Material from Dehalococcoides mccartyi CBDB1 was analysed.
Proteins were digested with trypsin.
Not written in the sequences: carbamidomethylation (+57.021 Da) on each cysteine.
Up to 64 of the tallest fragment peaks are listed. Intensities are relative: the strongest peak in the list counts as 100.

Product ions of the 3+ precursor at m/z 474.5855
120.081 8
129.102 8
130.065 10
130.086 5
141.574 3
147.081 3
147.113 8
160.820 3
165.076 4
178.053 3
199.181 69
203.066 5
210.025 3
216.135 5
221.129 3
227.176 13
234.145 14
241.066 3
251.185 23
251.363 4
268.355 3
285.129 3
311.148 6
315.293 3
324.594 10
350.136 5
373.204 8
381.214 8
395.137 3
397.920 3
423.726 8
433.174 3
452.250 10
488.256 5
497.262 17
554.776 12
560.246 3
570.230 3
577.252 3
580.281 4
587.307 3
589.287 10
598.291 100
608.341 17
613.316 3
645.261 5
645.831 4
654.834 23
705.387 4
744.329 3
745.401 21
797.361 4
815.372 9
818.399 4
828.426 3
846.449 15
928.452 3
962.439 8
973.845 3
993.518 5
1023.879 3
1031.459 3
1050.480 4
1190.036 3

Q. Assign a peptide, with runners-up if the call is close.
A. IISDFTHGVAFSK [99%]

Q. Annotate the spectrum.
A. 147.113 y1 +K; 234.145 y2 +S; 381.214 y3 +F; 452.250 y4 +A; 608.341 y6 +GV; 745.401 y7 +H; 373.204 y7^2; 846.449 y8 +T; 423.726 y8^2; 993.518 y9 +F; 497.262 y9^2; 554.776 y10^2 +D; 598.291 y11^2 +S; 654.834 y12^2 +I; 227.176 b2 +II; 129.102 y1-H2O; 130.086 y1-NH3; 216.135 y2-H2O; 488.256 y9-H2O^2; 589.287 y11-H2O^2; 645.831 y12-H2O^2; 199.181 a2; 203.066 internal SD; 350.136 internal SDF; 120.081 imm(F)

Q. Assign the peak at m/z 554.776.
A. The peak at m/z 554.776 comes from y10^2, that is, the last 10 residues (DFTHGVAFSK), charge 2+.

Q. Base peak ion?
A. The ion observed at m/z 598.291 is y11^2. It represents the last 11 residues (SDFTHGVAFSK), charge 2+.

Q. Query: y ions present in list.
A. y1, y2, y3, y4, y6, y7, y8, y9, y10, y11 and y12.